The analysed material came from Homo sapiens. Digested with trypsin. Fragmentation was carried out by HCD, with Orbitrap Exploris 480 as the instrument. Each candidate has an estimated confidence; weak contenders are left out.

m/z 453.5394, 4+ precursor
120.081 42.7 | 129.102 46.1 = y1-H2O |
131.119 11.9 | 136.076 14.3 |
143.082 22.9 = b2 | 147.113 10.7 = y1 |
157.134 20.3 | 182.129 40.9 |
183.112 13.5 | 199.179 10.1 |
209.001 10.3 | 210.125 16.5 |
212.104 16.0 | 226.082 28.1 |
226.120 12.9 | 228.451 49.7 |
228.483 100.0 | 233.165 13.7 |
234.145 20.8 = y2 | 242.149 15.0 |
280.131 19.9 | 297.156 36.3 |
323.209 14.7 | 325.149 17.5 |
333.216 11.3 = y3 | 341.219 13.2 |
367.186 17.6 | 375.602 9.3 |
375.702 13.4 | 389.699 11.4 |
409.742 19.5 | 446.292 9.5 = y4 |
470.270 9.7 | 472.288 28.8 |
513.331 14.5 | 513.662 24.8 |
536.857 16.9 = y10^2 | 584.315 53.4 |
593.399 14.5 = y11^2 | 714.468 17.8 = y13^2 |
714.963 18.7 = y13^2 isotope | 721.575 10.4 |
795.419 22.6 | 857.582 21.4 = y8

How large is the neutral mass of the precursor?
1810.128 Da, the result of (m/z minus 1.00728) times 4.

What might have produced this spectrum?
AALQELLSKGLIKLVSK (confidence 0.99)

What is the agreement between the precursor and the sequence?
We calculate m/z 453.5396, so the error is -0.4 ppm.

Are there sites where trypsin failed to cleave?
2, located after K9 and K13.

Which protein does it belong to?
Small ribosomal subunit protein eS25 (RPS25, P62851), residues 86 to 102.

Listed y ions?
y1, y2, y3, y4, y8, y10, y11 and y13.